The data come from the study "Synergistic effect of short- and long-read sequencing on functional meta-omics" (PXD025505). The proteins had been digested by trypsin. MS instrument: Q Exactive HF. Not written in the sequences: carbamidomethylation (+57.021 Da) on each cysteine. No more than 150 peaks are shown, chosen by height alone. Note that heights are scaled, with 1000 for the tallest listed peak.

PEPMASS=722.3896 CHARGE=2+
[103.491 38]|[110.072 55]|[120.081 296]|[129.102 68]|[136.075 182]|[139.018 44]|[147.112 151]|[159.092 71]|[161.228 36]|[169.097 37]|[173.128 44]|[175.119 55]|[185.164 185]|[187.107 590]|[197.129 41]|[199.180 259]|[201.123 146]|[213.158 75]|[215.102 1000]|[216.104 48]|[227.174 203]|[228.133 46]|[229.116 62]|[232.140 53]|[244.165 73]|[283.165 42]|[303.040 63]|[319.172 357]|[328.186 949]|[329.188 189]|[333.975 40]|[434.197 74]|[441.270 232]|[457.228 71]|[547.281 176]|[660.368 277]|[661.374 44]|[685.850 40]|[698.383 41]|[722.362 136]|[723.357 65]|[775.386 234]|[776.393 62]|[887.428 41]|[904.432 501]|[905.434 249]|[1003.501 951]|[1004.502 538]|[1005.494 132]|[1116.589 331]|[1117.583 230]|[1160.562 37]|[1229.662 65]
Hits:
  DVLIVEDIIDSGR (prob. 0.99)
Precursor mass error: +2.1 ppm | Share of listed intensity explained: 82% | Cleavages seen: 11 of 12 | Order not fixed by the main ion series: D1-V2
Fragment annotation: 175.119 y1 | 232.140 y2 | 319.172 y3 | 434.197 y4 | 547.281 y5 | 660.368 y6 | 775.386 y7 | 904.432 y8 | 1003.501 y9 | 1116.589 y10 | 1229.662 y11 | 215.102 b2 | 328.186 b3 | 441.270 b4 | 187.107 a2 | 185.164 internal VL-CO | 199.180 internal LI-CO | 201.123 internal VE-CO | 213.158 internal VL | 227.174 internal LI | 229.116 internal VE | 457.228 internal IVED | 216.104 b2 iso1 | 329.188 b3 iso1 | 661.374 y6 iso1 | 776.393 y7 iso1 | 905.434 y8 iso1 | 1004.502 y9 iso1 | 1117.583 y10 iso1